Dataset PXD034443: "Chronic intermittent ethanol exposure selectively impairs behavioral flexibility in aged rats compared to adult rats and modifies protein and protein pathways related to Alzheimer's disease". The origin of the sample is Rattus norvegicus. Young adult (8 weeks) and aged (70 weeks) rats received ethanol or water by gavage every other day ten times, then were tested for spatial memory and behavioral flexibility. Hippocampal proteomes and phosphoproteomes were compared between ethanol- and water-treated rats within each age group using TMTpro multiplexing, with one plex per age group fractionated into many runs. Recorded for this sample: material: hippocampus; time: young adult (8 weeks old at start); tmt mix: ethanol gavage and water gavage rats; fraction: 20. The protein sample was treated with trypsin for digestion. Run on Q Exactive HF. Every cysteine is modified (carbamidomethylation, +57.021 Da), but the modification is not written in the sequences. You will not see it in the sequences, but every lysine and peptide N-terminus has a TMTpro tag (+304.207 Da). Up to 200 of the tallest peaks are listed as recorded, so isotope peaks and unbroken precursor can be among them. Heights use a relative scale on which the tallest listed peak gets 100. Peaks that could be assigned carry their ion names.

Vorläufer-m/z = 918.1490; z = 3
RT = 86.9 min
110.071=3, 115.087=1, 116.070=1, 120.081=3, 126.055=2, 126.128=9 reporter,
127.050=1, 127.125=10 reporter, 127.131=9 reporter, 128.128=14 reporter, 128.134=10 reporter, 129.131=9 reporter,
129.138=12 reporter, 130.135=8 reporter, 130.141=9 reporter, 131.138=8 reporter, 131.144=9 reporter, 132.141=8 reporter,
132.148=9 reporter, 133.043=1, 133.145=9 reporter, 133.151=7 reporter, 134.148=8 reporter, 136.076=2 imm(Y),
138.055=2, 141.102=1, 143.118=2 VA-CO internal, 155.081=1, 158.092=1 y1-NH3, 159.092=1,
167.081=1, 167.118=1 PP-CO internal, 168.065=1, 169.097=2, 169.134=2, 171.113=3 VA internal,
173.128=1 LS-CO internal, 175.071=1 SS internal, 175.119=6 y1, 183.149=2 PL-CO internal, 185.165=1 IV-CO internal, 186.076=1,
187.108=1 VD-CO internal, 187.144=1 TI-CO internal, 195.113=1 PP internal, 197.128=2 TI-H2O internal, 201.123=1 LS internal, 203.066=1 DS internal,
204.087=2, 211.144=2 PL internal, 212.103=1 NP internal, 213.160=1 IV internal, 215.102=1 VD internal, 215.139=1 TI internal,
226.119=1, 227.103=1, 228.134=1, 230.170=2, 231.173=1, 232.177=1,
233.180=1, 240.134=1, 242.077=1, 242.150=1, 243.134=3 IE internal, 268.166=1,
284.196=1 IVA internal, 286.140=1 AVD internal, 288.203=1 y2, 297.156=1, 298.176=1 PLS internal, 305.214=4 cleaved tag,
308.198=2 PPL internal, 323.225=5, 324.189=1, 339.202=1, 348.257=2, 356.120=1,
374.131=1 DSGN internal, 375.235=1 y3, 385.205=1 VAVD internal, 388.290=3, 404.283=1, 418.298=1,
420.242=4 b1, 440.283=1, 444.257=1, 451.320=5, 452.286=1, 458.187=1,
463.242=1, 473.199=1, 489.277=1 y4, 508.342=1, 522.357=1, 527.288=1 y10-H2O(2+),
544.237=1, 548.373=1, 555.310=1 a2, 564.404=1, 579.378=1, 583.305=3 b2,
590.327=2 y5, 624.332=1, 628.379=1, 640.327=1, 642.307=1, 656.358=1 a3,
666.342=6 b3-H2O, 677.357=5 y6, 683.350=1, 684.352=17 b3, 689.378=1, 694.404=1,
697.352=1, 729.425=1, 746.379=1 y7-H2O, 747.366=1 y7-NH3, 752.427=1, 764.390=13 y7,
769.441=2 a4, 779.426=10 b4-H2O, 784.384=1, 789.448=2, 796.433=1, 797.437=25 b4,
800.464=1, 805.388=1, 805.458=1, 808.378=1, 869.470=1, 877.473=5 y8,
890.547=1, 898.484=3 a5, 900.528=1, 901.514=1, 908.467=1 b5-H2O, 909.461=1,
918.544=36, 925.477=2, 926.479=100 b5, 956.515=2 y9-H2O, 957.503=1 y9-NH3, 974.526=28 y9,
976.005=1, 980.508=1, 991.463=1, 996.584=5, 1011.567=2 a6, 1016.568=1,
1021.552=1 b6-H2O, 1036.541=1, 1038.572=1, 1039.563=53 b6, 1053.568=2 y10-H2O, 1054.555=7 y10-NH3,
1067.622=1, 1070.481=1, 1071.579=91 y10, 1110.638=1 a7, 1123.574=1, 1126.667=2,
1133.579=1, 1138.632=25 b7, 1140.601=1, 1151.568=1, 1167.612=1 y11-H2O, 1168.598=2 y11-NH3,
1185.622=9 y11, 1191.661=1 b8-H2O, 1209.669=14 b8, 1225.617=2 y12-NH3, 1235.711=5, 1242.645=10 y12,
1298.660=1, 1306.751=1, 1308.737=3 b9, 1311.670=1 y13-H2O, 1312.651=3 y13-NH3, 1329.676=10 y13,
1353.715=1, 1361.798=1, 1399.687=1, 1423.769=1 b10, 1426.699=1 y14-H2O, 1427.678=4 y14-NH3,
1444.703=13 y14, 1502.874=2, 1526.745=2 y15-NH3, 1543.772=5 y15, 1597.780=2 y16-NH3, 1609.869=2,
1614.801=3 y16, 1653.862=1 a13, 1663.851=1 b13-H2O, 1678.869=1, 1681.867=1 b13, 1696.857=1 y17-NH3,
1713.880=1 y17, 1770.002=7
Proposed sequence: DYTIEIVAVDSGNPPLSSTNSLR (prob. 99%)
Modified residues: only the fixed ones
Precursor error: +0.0 ppm
Measured neutral mass: 2751.425 Da
Residues the ladder does not order: none